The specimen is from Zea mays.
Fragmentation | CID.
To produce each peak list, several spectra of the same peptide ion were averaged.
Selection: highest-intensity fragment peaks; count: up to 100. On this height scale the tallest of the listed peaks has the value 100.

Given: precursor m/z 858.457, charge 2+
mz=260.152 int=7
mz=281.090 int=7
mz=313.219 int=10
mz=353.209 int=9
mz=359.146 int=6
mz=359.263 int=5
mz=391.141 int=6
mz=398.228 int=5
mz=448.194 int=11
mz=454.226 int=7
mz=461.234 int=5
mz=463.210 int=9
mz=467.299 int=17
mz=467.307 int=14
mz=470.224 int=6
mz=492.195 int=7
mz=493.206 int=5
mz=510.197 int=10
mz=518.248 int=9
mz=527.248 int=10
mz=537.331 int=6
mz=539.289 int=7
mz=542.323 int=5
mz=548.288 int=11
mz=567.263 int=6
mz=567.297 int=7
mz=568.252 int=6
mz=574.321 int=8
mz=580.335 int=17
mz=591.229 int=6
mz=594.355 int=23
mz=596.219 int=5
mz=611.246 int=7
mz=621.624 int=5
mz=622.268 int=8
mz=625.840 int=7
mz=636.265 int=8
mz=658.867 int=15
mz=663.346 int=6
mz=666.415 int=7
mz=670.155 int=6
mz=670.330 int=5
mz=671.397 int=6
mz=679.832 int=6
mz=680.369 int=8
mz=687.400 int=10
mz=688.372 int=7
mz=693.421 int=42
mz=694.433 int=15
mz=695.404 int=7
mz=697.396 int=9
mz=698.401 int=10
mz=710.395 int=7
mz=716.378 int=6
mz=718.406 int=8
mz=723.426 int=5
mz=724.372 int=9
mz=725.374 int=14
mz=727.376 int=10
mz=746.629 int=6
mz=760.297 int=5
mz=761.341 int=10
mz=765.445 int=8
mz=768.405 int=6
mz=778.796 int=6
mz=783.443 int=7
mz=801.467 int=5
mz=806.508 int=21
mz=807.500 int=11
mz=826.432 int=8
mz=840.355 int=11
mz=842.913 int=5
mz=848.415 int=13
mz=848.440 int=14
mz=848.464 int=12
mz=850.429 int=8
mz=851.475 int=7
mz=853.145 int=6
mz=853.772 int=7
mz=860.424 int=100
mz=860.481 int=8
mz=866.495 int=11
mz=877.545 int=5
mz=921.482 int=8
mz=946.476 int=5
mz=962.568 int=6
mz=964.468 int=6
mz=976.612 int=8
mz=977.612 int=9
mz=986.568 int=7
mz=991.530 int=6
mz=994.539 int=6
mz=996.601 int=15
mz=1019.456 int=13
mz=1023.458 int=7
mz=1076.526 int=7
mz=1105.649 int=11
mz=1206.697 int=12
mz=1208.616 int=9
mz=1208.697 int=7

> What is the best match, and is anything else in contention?
1) LGGIPVGVIAVETQTMM - 99%

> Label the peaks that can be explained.
281.090 (y2), 492.195 (y4-H2O), 510.197 (y4), 537.331 (b6), 594.355 (b7), 611.246 (y5), 693.421 (b8), 694.433 (b8 isotope), 806.508 (b9), 807.500 (b9 isotope), 877.545 (b10), 976.612 (b11), 977.612 (b11 isotope), 1023.458 (y9), 1105.649 (b12), 1206.697 (b13)